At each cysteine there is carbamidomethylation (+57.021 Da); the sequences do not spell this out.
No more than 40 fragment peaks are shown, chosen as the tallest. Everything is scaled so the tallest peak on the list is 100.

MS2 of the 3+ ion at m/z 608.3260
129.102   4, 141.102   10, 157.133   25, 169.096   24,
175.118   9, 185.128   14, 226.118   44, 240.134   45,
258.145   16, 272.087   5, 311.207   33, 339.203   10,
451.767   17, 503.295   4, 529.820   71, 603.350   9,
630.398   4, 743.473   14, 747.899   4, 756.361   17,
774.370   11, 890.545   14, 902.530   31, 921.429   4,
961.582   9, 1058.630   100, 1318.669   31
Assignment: GSLADSSFPAFLDLVKR
Estimated confidence: 99%
Mods: none
Molecular formula: C83H131N21O25
Precursor error: -3.5 ppm
Explained intensity: 64%
Bond coverage: 9 of 16
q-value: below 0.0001
Taxon: Pseudomonas putida
Measured neutral mass: 1821.956 Da
Residues the ladder does not order: G1-L3, D5-S7, D13-K16
Explained peaks: 141.102 -> int. PA-CO, 157.133 -> int. LA-CO, 169.096 -> int. PA, 175.118 -> y1, 185.128 -> int. LA, 240.134 -> b3-H2O, 258.145 -> b3, 529.820 -> y9²⁺, 603.350 -> y10²⁺, 630.398 -> y5, 743.473 -> y6, 747.899 -> y13²⁺, 890.545 -> y7, 961.582 -> y8, 1058.630 -> y9

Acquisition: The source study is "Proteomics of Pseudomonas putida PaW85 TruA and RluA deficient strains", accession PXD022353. Source organism: Pseudomonas putida KT2440. The sample: strain: PaW85 (KT2440 isogenic); material: whole cells; genotype: rluA deletion; medium: M9 glucose + casamino acids; time: mid-log phase. Digestion protease: trypsin. The instrument used was LTQ Orbitrap XL.